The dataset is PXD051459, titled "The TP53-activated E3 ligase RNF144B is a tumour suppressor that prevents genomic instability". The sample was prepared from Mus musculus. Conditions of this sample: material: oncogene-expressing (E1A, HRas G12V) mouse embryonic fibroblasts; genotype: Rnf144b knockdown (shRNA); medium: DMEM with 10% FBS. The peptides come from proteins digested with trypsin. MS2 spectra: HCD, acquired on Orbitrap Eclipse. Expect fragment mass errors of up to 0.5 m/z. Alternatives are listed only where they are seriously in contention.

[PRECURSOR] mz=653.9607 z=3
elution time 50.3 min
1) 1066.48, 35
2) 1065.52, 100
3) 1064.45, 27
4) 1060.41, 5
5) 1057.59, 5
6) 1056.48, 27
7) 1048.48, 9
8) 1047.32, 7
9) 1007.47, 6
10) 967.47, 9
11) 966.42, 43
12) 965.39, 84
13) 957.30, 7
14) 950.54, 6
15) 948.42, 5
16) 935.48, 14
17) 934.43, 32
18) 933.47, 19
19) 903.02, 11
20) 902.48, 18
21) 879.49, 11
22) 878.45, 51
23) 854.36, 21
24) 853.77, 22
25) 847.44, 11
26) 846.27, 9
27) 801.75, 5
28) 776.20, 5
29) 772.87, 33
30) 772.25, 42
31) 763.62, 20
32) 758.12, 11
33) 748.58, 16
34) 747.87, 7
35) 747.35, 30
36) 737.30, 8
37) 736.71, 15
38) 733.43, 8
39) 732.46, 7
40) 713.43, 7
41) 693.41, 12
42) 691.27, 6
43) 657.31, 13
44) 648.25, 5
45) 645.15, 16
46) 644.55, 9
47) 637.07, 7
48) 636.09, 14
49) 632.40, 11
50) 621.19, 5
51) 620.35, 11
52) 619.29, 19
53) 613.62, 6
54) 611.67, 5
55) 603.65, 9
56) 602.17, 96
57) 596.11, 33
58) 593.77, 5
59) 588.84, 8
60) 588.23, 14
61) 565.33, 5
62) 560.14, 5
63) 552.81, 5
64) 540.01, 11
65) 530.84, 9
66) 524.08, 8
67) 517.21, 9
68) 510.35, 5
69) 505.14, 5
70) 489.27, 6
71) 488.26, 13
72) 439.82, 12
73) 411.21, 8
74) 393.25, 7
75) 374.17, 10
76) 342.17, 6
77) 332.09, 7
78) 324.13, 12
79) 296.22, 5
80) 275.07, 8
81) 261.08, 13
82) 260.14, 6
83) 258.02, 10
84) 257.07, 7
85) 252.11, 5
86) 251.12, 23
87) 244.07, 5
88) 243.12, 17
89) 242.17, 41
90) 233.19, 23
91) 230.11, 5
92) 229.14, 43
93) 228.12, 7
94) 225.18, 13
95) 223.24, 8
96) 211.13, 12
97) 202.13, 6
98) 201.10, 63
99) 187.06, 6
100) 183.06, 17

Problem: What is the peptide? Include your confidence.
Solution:
  GVPYASC(cam)TDNHTFSTFR: 99%

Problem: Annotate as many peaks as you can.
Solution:
- 488.26: b5
- 510.35: y4
- 602.17: y15+++ or b11++
- 657.31: y5
- 693.41: y11++
- 736.71: y12++
- 772.25: y13++
- 853.77: y14++
- 902.48: y15++
- 1065.52: b10
- 1066.48: b10 iso1

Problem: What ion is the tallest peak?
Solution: m/z 1065.52 is assigned as b10, that is, the first 10 residues (GVPYASCTDN), charge 1+.